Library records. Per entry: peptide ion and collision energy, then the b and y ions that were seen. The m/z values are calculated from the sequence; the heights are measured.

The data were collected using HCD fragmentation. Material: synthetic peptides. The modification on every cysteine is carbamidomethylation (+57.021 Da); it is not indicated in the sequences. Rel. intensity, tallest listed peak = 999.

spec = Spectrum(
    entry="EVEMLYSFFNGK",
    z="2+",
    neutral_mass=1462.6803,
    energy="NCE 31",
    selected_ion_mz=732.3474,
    moz=[147.113, 204.134, 229.118, 318.177, 358.161, 465.246, 489.201, 612.314, 699.346, 862.409, 975.493, 1106.534, 1235.577],
    ab=[90, 70, 260, 250, 490, 200, 60, 230, 669, 999, 480, 260, 270],
    ann=["y1", "y2", "b2", "y3", "b3", "y4", "b4", "y5", "y6", "y7", "y8", "y9", "y10"]
)

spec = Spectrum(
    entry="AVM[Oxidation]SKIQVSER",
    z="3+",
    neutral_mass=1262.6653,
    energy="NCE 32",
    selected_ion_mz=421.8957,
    moz=[171.113, 175.119, 304.162, 318.148, 366.206, 391.194, 430.253, 473.769, 490.262, 547.287, 596.821, 618.321, 731.405, 859.500, 946.532],
    ab=[320, 250, 60, 50, 30, 480, 240, 270, 539, 879, 40, 969, 999, 170, 160],
    ann=["b2", "y1", "y2", "b3", "y6^2+", "y3", "y7^2+", "y8^2+", "y4", "y9^2+", "y10^2+", "y5", "y6", "y7", "y8"]
)

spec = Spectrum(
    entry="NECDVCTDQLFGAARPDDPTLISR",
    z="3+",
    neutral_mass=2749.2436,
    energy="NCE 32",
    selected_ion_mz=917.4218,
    moz=[175.119, 244.093, 262.151, 375.235, 404.123, 519.150, 585.317, 618.219, 620.836, 656.354, 684.865, 686.420, 758.399, 801.446, 814.941, 878.971, 936.484, 987.008, 1013.526, 1067.023, 1116.557, 1174.071, 1254.086],
    ab=[50, 230, 10, 10, 130, 180, 30, 50, 40, 30, 170, 999, 190, 170, 100, 280, 160, 310, 90, 679, 230, 190, 170],
    ann=["y1", "b2", "y2", "y3", "b3", "b4", "y10^2+", "b5", "y11^2+", "y12^2+", "y13^2+", "y6", "y14^2+", "y7", "y15^2+", "y16^2+", "y17^2+", "y18^2+", "y9", "y19^2+", "y20^2+", "y21^2+", "y22^2+"]
)

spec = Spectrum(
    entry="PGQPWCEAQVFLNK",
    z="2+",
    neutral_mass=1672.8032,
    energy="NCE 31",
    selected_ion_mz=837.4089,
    moz=[147.113, 155.081, 261.156, 283.140, 374.240, 380.193, 521.308, 566.272, 620.377, 647.816, 696.342, 726.303, 748.435, 819.472, 855.345, 926.383, 948.515, 1054.441, 1108.546, 1153.510, 1294.625, 1300.578, 1391.678, 1413.662, 1576.758],
    ab=[210, 170, 490, 999, 240, 110, 360, 90, 150, 40, 340, 60, 100, 180, 80, 80, 150, 180, 340, 130, 110, 70, 599, 30, 30],
    ann=["y1", "b2", "y2", "b3", "y3", "b4", "y4", "b5", "y5", "y10^2+", "y11^2+", "b6", "y6", "y7", "b7", "b8", "y8", "b9", "y9", "b10", "y10", "b11", "y11", "b12", "y13"]
)

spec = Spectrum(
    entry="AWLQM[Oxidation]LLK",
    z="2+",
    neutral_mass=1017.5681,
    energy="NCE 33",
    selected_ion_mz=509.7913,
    moz=[147.113, 258.124, 260.197, 371.208, 373.281, 381.233, 474.273, 520.316, 648.375, 761.459, 947.538],
    ab=[180, 739, 90, 20, 90, 40, 70, 170, 370, 999, 60],
    ann=["y1", "b2", "y2", "b3", "y3", "y6^2+", "y7^2+", "y4", "y5", "y6", "y7"]
)

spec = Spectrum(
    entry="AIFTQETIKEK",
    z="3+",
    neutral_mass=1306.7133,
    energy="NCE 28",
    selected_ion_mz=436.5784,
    moz=[147.113, 185.128, 276.155, 332.197, 404.250, 438.245, 488.769, 517.334, 562.303, 618.382, 618.845, 747.425, 875.483, 976.531],
    ab=[240, 370, 130, 40, 220, 130, 689, 130, 999, 210, 60, 450, 410, 240],
    ann=["y1", "b2", "y2", "b3", "y3", "y7^2+", "y8^2+", "y4", "y9^2+", "y5", "y10^2+", "y6", "y7", "y8"]
)

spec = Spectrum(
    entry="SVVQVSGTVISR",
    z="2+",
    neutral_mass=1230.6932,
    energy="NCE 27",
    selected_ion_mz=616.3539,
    moz=[175.119, 187.108, 262.151, 286.176, 375.235, 414.235, 473.769, 474.303, 513.303, 523.304, 575.351, 600.335, 632.373, 719.405, 818.473, 946.532, 1045.600],
    ab=[40, 310, 70, 170, 60, 200, 50, 40, 90, 100, 30, 20, 270, 999, 729, 430, 160],
    ann=["y1", "b2", "y2", "b3", "y3", "b4", "y9^2+", "y4", "b5", "y10^2+", "y5", "b6", "y6", "y7", "y8", "y9", "y10"]
)

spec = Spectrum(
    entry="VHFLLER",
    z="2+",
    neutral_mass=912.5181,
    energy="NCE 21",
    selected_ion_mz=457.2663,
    moz=[175.119, 237.135, 304.162, 384.203, 407.732, 417.246, 497.287, 530.330, 677.398, 739.414, 814.457],
    ab=[40, 679, 20, 130, 689, 50, 20, 170, 999, 20, 20],
    ann=["y1", "b2", "y2", "b3", "y6^2+", "y3", "b4", "y4", "y5", "b6", "y6"]
)

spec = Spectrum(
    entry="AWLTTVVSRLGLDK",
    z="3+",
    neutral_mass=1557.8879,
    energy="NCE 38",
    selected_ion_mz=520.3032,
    moz=[147.113, 258.124, 262.140, 432.245, 444.269, 493.803, 544.327, 545.329, 564.332, 594.851, 651.393, 701.430, 788.462, 887.531, 986.599, 1087.647, 1188.695],
    ab=[373, 999, 252, 40, 121, 232, 353, 101, 40, 575, 404, 71, 434, 868, 363, 343, 131],
    ann=["y1", "b2", "y2", "y4", "y8^2+", "y9^2+", "y10^2+", "y5", "b10^2+", "y11^2+", "y12^2+", "y6", "y7", "y8", "y9", "y10", "y11"]
)